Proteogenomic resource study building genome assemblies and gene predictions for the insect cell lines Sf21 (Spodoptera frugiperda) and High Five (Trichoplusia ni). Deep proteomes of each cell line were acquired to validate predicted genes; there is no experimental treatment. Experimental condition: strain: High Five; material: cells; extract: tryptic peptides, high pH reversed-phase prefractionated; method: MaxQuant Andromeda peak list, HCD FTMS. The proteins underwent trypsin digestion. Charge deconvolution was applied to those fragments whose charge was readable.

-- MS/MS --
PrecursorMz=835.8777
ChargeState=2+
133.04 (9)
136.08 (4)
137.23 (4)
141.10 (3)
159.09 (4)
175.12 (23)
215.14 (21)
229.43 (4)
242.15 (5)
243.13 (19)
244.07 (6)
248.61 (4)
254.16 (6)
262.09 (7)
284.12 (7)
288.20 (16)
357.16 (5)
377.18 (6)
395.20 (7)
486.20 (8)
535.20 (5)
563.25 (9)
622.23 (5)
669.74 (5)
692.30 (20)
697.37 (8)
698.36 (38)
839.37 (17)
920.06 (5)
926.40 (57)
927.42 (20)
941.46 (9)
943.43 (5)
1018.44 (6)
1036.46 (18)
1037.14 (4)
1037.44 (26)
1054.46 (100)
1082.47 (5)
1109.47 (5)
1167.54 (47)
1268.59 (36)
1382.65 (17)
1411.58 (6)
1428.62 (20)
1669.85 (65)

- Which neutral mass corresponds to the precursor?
  Subtract 1.00728 from the m/z and multiply the result by 2: 1669.741 Da.

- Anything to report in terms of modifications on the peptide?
  Yes, this peptide carries carbamidomethylation on C3.

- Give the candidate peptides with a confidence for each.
  LEC(+57.02)TIQSFEWSDR, almost certain

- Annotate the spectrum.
  133.04 → imm. C(cam)
159.09 → imm. W
175.12 → y1
215.14 → a2
242.15 → int. IQ
243.13 → b2
244.07 → int. C(+57.02)T-18
262.09 → int. C(+57.02)T
377.18 → y3
486.20 → b4-18
563.25 → y4
692.30 → y5
839.37 → y6
926.40 → y7
1036.46 → y8-18
1037.44 → y8-17
1054.46 → y8
1167.54 → y9
1268.59 → y10
1411.58 → y11-17
1428.62 → y11

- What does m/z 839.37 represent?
  Ion: y6. m/z: 839.37. Corresponds to the last 6 residues (FEWSDR), charge 1+.

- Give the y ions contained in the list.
  y1, y3, y4, y5, y6, y7, y8, y9, y10 and y11.

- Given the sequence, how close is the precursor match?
  The calculated value is m/z 835.8776, and the resulting error is +0.1 ppm.

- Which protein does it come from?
  Protein FAM98B (LOC118276888, A0A9R0DZ46, Spodoptera frugiperda), residues 226 to 238 (shared; other genes: 2).